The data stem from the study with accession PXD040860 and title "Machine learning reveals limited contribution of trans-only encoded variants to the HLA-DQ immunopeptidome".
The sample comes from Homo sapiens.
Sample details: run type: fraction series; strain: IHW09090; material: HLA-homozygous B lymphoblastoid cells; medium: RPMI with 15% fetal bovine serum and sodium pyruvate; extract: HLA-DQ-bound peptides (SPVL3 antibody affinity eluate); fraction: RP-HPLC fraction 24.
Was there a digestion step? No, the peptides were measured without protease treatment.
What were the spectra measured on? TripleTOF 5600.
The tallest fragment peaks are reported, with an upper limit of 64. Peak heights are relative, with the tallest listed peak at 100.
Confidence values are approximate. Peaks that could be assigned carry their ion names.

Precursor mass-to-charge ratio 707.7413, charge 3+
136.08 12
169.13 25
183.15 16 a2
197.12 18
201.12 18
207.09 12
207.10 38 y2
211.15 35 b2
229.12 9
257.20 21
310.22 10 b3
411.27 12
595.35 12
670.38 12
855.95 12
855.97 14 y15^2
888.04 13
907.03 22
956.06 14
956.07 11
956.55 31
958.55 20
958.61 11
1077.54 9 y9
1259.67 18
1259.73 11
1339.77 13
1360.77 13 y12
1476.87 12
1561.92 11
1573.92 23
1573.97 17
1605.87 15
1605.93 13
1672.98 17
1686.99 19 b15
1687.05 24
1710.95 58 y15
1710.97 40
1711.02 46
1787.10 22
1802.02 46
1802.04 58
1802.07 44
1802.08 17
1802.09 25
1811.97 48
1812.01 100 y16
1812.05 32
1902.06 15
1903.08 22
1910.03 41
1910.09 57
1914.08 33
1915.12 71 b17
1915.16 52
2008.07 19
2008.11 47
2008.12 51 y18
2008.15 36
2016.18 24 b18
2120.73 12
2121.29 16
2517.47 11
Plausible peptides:
1. LPVTPPRLVAPRFLEVETS, 0.95
Theoretical neutral mass: 2120.1994 Da
Mass error: +1.3 ppm
Share of listed intensity explained: 28%
Bonds covered: 9 of 18
Protein match: Intercellular adhesion molecule 3 (ICAM3, P32942)
Position in protein: 218-236
Protein's organism: Homo sapiens
Order not shown by the fragments: P5-R7, L8-A10, P11-E15, V16-E17